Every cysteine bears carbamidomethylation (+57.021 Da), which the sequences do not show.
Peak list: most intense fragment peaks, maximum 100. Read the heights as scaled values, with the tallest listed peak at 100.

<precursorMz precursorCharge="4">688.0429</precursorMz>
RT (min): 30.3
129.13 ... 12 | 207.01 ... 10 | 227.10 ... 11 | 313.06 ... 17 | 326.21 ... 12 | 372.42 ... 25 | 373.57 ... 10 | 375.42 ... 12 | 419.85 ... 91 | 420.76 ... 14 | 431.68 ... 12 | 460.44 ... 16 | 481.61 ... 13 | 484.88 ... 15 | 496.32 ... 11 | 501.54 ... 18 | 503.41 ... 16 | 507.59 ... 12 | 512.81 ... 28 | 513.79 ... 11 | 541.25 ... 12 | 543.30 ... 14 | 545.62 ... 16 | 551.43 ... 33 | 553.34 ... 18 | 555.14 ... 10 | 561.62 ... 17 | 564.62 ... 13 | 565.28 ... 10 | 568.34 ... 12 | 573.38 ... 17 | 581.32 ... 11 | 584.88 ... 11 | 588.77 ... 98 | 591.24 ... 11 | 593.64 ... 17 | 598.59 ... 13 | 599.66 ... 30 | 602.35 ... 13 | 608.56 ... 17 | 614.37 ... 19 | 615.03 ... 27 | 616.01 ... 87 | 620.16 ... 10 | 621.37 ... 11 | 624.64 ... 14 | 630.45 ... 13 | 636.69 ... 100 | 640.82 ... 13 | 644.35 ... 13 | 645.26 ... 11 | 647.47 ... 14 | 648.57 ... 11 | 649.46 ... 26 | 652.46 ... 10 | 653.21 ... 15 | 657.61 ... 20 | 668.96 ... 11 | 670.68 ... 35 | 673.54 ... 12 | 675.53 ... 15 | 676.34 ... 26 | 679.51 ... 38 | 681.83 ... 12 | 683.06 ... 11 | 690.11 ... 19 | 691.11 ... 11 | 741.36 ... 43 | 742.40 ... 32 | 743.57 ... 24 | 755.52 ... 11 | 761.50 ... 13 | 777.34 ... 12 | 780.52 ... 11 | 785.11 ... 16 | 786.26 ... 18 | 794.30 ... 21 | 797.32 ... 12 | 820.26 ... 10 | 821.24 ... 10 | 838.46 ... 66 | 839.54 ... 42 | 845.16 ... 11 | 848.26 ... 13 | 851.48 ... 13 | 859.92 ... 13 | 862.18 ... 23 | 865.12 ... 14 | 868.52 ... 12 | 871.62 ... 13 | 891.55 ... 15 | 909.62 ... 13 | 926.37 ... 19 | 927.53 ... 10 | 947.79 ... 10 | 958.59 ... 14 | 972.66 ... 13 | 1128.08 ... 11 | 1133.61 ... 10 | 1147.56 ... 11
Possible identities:
- MYQGAGGEAGGPGASGM[Oxidation]DDDAPPASGGAGPK | very likely, 90%
Mods: oxidation on M17
Calculated mass: 2748.1392 Da
Share of listed intensity explained: 20%
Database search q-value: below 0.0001
Measured neutral mass: 2748.142 Da
Stretches of unproven order: M1-A5, G6-E8, A9-D20, S25-K31
Matched peaks: y7 (573.38); y8 (644.35); y9 (741.36); y10 (838.46); y10(2+) (419.85); y11 (909.62); b5 (551.43); b8 (794.30); y1-H2O (129.13); y2-NH3 (227.10); b6-NH3 (591.24); b8-NH3 (777.34); y10 isotope (839.54)

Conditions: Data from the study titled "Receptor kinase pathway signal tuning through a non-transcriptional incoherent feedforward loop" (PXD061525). organism=Arabidopsis thaliana. Conditions of this sample: treatment: CLE45 peptide; material: roots; dose: 20 nM; time: 3 h treatment; extract: anti-GFP immunoprecipitate, gel lane 15-250 kDa. Digest: trypsin. The instrument used was Orbitrap Fusion. Expect fragment mass errors of up to 0.5 m/z.